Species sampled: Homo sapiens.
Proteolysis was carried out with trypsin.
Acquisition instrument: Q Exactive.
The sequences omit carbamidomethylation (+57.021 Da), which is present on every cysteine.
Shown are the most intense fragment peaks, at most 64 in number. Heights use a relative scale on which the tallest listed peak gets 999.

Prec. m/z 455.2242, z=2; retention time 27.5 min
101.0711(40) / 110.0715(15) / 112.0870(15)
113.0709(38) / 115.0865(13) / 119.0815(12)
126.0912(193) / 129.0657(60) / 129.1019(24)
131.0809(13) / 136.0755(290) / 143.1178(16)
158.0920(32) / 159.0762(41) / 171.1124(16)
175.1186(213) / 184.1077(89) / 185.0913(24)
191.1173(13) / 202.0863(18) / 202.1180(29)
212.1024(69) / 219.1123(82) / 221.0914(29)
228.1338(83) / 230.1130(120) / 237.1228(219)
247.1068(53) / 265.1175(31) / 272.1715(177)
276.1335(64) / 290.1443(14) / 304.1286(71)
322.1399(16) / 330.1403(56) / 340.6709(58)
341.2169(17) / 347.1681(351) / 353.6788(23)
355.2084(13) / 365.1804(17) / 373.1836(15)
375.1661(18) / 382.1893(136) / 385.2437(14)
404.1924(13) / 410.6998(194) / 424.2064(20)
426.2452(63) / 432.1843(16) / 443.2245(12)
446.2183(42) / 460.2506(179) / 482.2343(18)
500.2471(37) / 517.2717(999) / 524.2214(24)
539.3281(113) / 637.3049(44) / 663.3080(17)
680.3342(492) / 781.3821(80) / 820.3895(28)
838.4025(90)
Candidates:
1) AGTYGLGDR (99%)
Mods: none
Precursor error: -1.5 ppm
Share of listed intensity explained: 79%
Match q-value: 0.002
Measured neutral mass: 908.434 Da
Termini: one end was not made by the enzyme
Residues whose order the peaks leave open: none
What each peak is:
ion	m/z
a2	101.07
imm R-NH3	112.09
b2	129.07
int. GT-CO	131.08
imm Y	136.08
int. GL-CO	143.12
y1-NH3	158.09
int. GT	159.08
int. GL	171.11
y1	175.12
a3	202.12
b3-H2O	212.10
int. YG	221.09
int. GLG	228.13
b3	230.11
int. TY-CO	237.12
int. TY-H2O	247.11
int. TY	265.12
y2	290.14
int. GTY-H2O	304.13
int. GTY	322.14
y3-NH3	330.14
y6++	340.67
y3	347.17
b4-H2O	375.17
y7-H2O++	382.19
y8-H2O++	410.70
b5-H2O	432.18
y4-NH3	443.22
p-H2O++	446.22
y4	460.25
y5-NH3	500.25
y5	517.27
y6-NH3	663.31
y6	680.33
y7	781.38
y8-H2O	820.39
y8	838.40